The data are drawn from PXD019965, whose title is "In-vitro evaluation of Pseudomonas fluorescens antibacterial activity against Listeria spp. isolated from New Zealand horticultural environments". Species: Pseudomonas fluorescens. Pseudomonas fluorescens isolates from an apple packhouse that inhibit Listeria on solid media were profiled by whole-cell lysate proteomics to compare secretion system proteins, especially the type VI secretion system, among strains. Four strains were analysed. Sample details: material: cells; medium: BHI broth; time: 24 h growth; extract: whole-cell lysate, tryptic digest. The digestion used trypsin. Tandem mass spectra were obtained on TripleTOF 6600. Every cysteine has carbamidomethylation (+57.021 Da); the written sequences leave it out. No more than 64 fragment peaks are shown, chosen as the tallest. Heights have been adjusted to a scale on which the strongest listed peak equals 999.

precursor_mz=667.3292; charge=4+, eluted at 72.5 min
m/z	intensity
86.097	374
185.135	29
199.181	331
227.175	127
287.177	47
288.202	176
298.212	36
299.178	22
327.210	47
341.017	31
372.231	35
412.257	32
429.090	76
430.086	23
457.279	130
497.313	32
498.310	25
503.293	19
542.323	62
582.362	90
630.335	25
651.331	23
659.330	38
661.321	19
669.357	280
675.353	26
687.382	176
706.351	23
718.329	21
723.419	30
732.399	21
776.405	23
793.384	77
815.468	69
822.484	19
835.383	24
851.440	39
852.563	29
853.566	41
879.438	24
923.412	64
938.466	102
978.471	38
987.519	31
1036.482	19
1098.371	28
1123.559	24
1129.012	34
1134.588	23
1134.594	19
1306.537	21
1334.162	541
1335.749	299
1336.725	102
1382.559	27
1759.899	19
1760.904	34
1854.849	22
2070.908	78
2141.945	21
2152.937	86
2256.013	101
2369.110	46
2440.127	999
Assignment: LIALNADTGKMCEDFGDKGQVDLR
Certainty: near certain, 99%
Mods: only the fixed ones | Chemical formula: C112H184N32O39S2 | Theoretical neutral mass: 2665.2840 Da | Matched intensity: 53% | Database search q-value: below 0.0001 | Order taken from the database: D7-T8, G9-K10, M11-D14, G16-D17, G19-D22, L23-R24
Explained peaks: 86.097 -> immonium L/I | 199.181 -> a2 | 227.175 -> b2 | 288.202 -> y2 | 298.212 -> b3 | 412.257 -> IALN internal | 669.357 -> y6-18 | 687.382 -> y6 | 815.468 -> y7 | 835.383 -> y14^2 | 987.519 -> y9 | 1134.588 -> y10 | 1854.849 -> y16 | 2070.908 -> y18 | 2141.945 -> y19 | 2256.013 -> y20 | 2369.110 -> y21 | 2440.127 -> y22